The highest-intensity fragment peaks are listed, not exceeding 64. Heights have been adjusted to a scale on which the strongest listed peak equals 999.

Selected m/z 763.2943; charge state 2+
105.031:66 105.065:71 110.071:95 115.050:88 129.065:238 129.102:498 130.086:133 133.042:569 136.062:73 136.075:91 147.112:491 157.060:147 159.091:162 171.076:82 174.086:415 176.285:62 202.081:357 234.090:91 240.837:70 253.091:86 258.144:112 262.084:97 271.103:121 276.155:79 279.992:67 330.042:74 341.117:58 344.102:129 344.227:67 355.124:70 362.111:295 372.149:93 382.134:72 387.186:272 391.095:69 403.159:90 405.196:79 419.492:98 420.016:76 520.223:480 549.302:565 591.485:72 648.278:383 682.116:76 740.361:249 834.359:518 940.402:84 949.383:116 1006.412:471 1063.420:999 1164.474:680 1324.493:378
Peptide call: NSC[Carbamidomethyl]TGGDWQDEEK
Posterior probability: 99%
Modified residues: carbamidomethylation on C3 | Monoisotopic mass: 1524.5787 Da | Mass error: -3.0 ppm | Explained intensity: 72% | Cleavages seen: 11 of 12 | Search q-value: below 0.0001 | From protein: Galectin domain-containing protein (MEDL_66897, A0A8S3VNS3) | Order not shown by the fragments: N1-S2
Peak labels: 147.112 [y1 +K], 276.155 [y2 +E], 405.196 [y3 +E], 520.223 [y4 +D], 648.278 [y5 +Q], 834.359 [y6 +W], 949.383 [y7 +D], 1006.412 [y8 +G], 1063.420 [y9 +G], 1164.474 [y10 +T], 1324.493 [y11 +C[Carbamidomethyl]], 202.081 [b2 +NS], 362.111 [b3 +C[Carbamidomethyl]], 129.102 [y1-H2O], 130.086 [y1-NH3], 258.144 [y2-H2O], 387.186 [y3-H2O], 344.102 [b3-H2O], 174.086 [a2], 115.050 [int(GG)], 234.090 [int(C[Carbamidomethyl]T-CO)], 262.084 [int(C[Carbamidomethyl]T)], 133.042 [immonium C(cam)], 159.091 [immonium W]

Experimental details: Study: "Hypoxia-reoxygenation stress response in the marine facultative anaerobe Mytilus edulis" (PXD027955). The sample was prepared from Mytilus edulis. Sample conditions: material: digestive gland mitochondria; extract: phosphoprotein enrichment; treatment: hypoxia-reoxygenation (10 min anoxia, 15 min reoxygenation). The protease used was trypsin. The measurements were made on Q Exactive.